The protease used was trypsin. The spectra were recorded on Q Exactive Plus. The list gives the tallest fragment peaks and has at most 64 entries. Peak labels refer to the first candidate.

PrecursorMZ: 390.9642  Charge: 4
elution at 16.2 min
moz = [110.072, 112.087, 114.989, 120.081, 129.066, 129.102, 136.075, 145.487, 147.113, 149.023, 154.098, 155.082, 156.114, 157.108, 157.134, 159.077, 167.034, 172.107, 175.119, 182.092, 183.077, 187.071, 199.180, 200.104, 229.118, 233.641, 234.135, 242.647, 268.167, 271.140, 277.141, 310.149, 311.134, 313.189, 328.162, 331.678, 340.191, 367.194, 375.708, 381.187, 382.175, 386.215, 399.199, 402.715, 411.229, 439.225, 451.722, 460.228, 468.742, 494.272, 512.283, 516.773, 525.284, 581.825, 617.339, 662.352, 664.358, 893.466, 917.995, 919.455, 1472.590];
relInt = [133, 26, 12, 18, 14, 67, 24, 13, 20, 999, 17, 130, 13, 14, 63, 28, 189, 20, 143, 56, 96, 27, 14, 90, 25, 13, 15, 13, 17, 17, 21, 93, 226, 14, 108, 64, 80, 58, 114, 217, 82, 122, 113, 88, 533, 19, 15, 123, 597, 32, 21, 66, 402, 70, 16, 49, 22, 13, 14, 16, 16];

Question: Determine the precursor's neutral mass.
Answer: 1559.828 Da, found by subtracting 1.00728 from the m/z and multiplying the difference by 4.

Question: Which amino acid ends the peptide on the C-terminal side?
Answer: Arginine, R.

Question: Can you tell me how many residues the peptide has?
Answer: It has 14 residues.

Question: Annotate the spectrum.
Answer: y1 +R at 175.119, y3 +PN at 386.215, y5++ +HR at 340.191, y6++ +A at 375.708, y7++ +A at 411.229, y8++ +D at 468.742, y9++ +I at 525.284, y10++ +I at 581.825, y11++ +A at 617.339, b2 +QA at 200.104, b3 +Q at 328.162, b4 +A at 399.199, b5 +I at 512.283, y1-H2O at 157.108, y5-NH3 at 662.352, y5-NH3++ at 331.678, y6-NH3++ at 367.194, y7-NH3++ at 402.715, y8-NH3 at 919.455, y8-NH3++ at 460.228, y9-NH3++ at 516.773, b2-H2O at 182.092, b2-NH3 at 183.077, b3-H2O at 310.149, b3-NH3 at 311.134, b4-H2O at 381.187, b4-NH3 at 382.175, b5-H2O at 494.272, a2 at 172.107, int DA-CO at 159.077, int DA at 187.071, int ID at 229.118, int AQA at 271.140, int QAI at 313.189, H immonium at 110.072, R-NH3 immonium at 112.087

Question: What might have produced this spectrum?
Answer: QAQAIIDAAHRPNR (confident)

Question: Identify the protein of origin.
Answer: Uncharacterized protein (PHATRDRAFT_46336, B7G0V7), residues 249 to 262 (shared; other genes: 1).